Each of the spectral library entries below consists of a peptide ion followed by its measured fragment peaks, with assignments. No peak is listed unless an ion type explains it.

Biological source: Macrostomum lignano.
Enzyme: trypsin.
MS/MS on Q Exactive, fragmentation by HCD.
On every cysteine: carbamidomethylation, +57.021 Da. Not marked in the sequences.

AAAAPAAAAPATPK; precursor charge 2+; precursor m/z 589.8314
115.087 <0.182> (a2)
129.103 <0.165> (y1-18)
130.086 <0.045> (y1-17)
141.102 <0.191> (internal AP-28)
143.082 <0.390> (b2)
147.113 <0.067> (y1)
169.097 <0.483> (internal AP)
173.093 <0.020> (internal AT)
186.124 <0.033> (a3)
214.119 <1.000> (b3)
226.155 <0.051> (y2-18)
240.134 <0.260> (internal AAP)
244.166 <0.211> (y2)
257.161 <0.135> (a4)
270.145 <0.083> (internal PAT)
285.156 <0.135> (b4)
311.171 <0.203> (internal AAAP)
341.183 <0.044> (internal APAT)
345.212 <0.027> (y3)
354.215 <0.057> (a5)
382.209 <0.188> (b5)
438.749 <0.037> (y10-18^2)
447.756 <0.179> (y10^2)
453.245 <0.034> (b6)
479.264 <0.019> (internal PAAAAP)
495.293 <0.067> (y5-18)
513.303 <0.291> (y5)
584.341 <0.088> (y6)
655.381 <0.111> (y7)
726.416 <0.187> (y8)
797.453 <0.144> (y9)
894.506 <0.397> (y10)
965.545 <0.017> (y11)
Certainty: high

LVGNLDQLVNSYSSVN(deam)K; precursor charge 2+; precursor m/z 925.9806
101.072 <0.053> (imm Q)
129.102 <0.161> (y1-18)
130.087 <0.080> (y1-17)
136.076 <0.122> (imm Y)
147.113 <0.179> (y1)
172.072 <0.358> (internal GN)
185.165 <1.000> (a2)
200.140 <0.099> (internal NL-28)
213.160 <0.494> (b2)
228.134 <0.098> (internal NL)
244.093 <0.108> (internal DQ)
262.140 <0.398> (y2)
270.181 <0.128> (b3)
271.140 <0.222> (internal VGN)
285.156 <0.285> (internal GNL)
356.230 <0.153> (a4)
357.177 <0.173> (internal LDQ)
361.209 <0.134> (y3)
365.145 <0.053> (internal NSY)
367.197 <0.089> (b4-17)
384.224 <0.261> (b4)
400.183 <0.122> (internal GNLD)
448.240 <0.242> (y4)
456.245 <0.065> (internal DQLV)
469.313 <0.101> (a5)
480.283 <0.098> (b5-17)
497.309 <0.124> (b5)
535.273 <0.416> (y5)
595.310 <0.070> (b6-17)
612.336 <0.075> (b6)
698.336 <0.183> (y6)
723.368 <0.119> (b7-17)
740.395 <0.089> (b7)
785.368 <0.223> (y7)
882.383 <0.053> (y8-17)
899.412 <0.659> (y8)
998.481 <0.629> (y9)
1111.565 <0.366> (y10)
1222.598 <0.138> (y11-17)
1239.626 <0.161> (y11)
1354.651 <0.316> (y12)
1467.733 <0.070> (y13)
1638.805 <0.123> (y15)
Certainty: high